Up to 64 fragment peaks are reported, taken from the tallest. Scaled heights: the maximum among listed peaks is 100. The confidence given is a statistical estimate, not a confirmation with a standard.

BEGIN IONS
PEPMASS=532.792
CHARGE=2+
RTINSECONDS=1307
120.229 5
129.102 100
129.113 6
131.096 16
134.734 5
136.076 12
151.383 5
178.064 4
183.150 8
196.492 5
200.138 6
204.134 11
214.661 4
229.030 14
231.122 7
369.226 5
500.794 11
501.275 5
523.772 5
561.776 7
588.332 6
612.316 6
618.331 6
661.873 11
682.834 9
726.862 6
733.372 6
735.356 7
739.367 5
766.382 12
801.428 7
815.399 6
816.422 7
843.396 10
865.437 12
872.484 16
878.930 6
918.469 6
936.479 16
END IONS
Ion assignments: [(204.134, "y2 +GK"), (766.382, "y7"), (865.437, "y8 +V"), (936.479, "y9 +A"), (200.138, "b2 +KA"), (918.469, "b9"), (129.102, "y1-18"), (872.484, "y9-64"), (500.794, "prec-64^2")]
Match: KAVSSQM[Oxidation]IGK (confidence 99%)
Modifications: oxidation on M7
Theoretical neutral mass: 1063.5696 Da
Explained intensity: 48%
Bond coverage: 5 of 9
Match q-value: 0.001
From protein: Succinate--CoA ligase [ADP-forming] subunit beta, mitochondrial (SUCLA2, Q9P2R7)
Protein positions: 129-138
Organism: Homo sapiens

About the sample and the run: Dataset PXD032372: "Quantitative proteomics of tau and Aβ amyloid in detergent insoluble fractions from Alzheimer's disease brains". Sampled organism(s): Homo sapiens. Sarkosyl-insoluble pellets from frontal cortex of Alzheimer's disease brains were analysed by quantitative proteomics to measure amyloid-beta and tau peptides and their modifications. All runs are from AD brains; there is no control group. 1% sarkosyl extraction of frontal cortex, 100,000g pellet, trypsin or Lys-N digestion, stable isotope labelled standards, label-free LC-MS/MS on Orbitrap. Sample details: material: frontal cortex; clinical group: Alzheimer's disease. Protease: Lys-N. Instrument used: Orbitrap Eclipse. Fragmentation used: HCD.